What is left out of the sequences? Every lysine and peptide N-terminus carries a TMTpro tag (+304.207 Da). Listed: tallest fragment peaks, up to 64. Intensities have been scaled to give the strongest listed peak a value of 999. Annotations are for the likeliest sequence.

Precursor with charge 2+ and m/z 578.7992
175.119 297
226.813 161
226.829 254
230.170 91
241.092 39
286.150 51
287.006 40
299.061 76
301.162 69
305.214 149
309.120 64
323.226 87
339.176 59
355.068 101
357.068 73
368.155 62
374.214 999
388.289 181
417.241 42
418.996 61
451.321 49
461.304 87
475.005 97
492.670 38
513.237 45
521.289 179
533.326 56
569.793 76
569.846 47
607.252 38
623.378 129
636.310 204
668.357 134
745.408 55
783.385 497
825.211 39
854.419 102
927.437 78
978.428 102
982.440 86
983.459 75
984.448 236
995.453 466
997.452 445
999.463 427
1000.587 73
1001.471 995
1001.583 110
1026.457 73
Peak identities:
175.119 y1
374.214 y3
636.310 y5
521.289 b2
668.357 b3
783.385 b4
854.419 b5
286.150 y2-NH3
569.793 precursor-H2O^2
305.214 cleaved tag
Best hit: SEFDAQR - 90%
Chemical formula: C43[13C]7H78N12[15N]2O17
Calculated mass: 1155.5845 Da
Cleavages seen: 5 of 6
Measured neutral mass: 1155.584 Da
Residues whose order the peaks leave open: S1-E2

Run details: The proteins had been digested by trypsin. Instrument of acquisition: Orbitrap Fusion Lumos.